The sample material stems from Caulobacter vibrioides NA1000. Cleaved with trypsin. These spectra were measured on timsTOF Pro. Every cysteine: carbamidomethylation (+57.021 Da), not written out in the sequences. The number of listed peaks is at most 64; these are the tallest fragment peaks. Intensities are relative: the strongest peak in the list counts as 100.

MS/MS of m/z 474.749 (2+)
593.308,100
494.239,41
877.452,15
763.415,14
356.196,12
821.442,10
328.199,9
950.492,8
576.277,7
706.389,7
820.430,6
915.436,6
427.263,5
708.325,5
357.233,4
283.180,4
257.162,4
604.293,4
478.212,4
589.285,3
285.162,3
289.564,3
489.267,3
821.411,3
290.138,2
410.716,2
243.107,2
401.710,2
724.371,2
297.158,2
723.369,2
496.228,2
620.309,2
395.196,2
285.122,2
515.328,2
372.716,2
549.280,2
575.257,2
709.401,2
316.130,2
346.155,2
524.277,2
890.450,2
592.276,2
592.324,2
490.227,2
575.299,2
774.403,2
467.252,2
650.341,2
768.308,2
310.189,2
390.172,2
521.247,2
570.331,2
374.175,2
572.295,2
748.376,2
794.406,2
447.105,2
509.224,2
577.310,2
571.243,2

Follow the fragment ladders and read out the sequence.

In neutral form, the 2+ precursor at m/z 474.749 has a mass of 947.483 Da.

y ladder as read from the C-terminus, with water plus a proton (19.018) as the base:
y(n) 494.239: +475.221 = a gap of unknown composition
y(n) 593.308: +99.069 = V
y(n) 706.389: +113.081 = L/I
y(n) 763.415: +57.026 = G
y(n) 820.430: +57.015 = G
y(n) 877.452: +57.022 = G
Taking the last y ion from MH+ leaves 71.04 = A

b series, read from the N-terminus, starting from a proton (1.007):
b(n) 243.107: +242.100 = a gap that may be N + Q (this step gives no order)
b(n) 356.196: +113.089 = L/I

Partial sequence: AGGGLV[475.221]. Leu and Ile weigh the same, so both are written L.

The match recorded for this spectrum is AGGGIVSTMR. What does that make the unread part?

Gap 475.221 -> STMR (475.221)
Calculated mass 947.486 Da; observed 947.483 Da.

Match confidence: secure
Matched peaks:
- b4, 243.107
- y5++, 297.158
- a5, 328.199
- b5, 356.196
- y8-H2O++, 401.710
- y8++, 410.716
- y4, 494.239
- b7-H2O, 524.277
- y5-H2O, 575.299
- y5-NH3, 576.277
- y5, 593.308
- y6, 706.389
- y7, 763.415
- y8, 820.430
- y9, 877.452